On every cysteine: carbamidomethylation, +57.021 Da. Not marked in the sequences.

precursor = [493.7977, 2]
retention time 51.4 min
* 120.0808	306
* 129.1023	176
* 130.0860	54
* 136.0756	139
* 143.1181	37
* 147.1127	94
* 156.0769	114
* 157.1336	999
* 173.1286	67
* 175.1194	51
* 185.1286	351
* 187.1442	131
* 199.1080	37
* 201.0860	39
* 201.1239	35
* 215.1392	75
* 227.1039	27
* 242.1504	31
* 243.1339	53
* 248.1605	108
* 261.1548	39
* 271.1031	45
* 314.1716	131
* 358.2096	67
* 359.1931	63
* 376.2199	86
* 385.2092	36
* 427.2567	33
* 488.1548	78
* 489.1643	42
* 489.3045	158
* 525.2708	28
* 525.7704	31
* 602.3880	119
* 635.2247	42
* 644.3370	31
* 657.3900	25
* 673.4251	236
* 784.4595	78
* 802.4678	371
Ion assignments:
| m/z | ion |
|---|---|
| 147.1127 | y1 +K |
| 248.1605 | y2 +T |
| 376.2199 | y3 +Q |
| 489.3045 | y4 +L |
| 602.3880 | y5 +L |
| 673.4251 | y6 +A |
| 802.4678 | y7 +Q[Deamidated] |
| 185.1286 | b2 +AL |
| 314.1716 | b3 +Q[Deamidated] |
| 385.2092 | b4 +A |
| 129.1023 | y1-H2O |
| 130.0860 | y1-NH3 |
| 358.2096 | y3-H2O |
| 359.1931 | y3-NH3 |
| 784.4595 | y7-H2O |
| 157.1336 | a2 |
| 201.0860 | Q[Deamidated]A internal |
| 215.1392 | LQ[Deamidated]-CO internal |
| 242.1504 | LQ internal |
| 243.1339 | LQ[Deamidated] internal |
| 427.2567 | LQ[Deamidated]AL internal |
First choice: ALQ[Deamidated]ALLQTK 99%
PTMs: deamidation on Q3
Molecular formula: C44H79N11O14
Precursor mass error: +0.1 ppm
Matched intensity: 72%
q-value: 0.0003
Source protein: B30.2/SPRY domain-containing protein (si:ch211-14a17.10, A0A8P4GA14)
Protein's organism: Dicentrarchus labrax
Neutral mass: 985.581 Da
Order taken from the database: A1-L2

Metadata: Sample from Dicentrarchus labrax. Sample details: material: blood serum. Digestion: trypsin. Data acquired on Orbitrap Exploris 480.